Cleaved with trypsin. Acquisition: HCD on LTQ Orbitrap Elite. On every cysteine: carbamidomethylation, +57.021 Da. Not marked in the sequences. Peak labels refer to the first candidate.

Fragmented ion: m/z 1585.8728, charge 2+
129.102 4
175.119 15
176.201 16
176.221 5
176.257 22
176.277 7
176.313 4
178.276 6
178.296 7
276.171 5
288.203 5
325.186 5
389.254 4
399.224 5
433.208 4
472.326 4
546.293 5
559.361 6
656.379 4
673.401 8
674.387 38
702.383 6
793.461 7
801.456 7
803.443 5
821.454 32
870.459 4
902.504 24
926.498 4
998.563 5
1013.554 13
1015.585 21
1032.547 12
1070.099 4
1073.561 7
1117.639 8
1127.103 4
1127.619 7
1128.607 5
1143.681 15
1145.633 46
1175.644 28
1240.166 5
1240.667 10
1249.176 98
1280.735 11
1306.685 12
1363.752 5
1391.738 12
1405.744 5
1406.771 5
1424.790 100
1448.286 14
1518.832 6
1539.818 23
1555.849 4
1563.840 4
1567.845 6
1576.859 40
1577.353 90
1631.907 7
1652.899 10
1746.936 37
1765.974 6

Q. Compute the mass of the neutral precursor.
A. 3169.731 Da, calculated as (m/z − 1.00728) × 2.

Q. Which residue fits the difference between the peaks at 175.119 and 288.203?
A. The two peaks differ by 113.084; this matches leucine or isoleucine (L/I), residue mass 113.084.

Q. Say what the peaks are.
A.
y1 +R	175.119
y2 +L	288.203
y4 +AI	472.326
y6 +SN	673.401
y7 +Q	801.456
y8 +T	902.504
y9 +I	1015.585
y10 +K	1143.681
y11 +H	1280.735
y13 +GS	1424.790
y14 +D	1539.818
y15 +I	1652.899
y16 +L	1765.974
y18^2 +PY	1013.554
y19^2 +L	1070.099
y20^2 +N	1127.103
y21^2 +P	1175.644
y22^2 +F	1249.176
y23^2 +D	1306.685
y25^2 +GL	1391.738
y26^2 +L	1448.286
b2 +FK	276.171
b3 +L	389.254
b5 +GL	559.361
b6 +D	674.387
b7 +F	821.454
b9 +PN	1032.547
b10 +L	1145.633
b12 +PY	1405.744
b13 +L	1518.832
b14 +I	1631.907
b15 +D	1746.936
y9-NH3	998.563
y13-H2O	1406.771
y22-H2O^2	1240.166
b6-H2O	656.379
b7-H2O	803.443
b10-H2O	1127.619
b10-NH3	1128.607
b22-H2O^2	1240.667
a7	793.461
a10	1117.639
p-H2O^2	1576.859
p-NH3^2	1577.353
PNL internal	325.186
LGLD internal	399.224
GLDF internal	433.208

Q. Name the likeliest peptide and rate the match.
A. {"FKLGLDFPNLPYLIDGSHKITQSNAILR": "99%"}

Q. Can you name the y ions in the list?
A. y1, y2, y4, y6, y7, y8, y9, y10, y11, y13, y14, y15, y16, y18, y19, y20, y21, y22, y23, y25 and y26.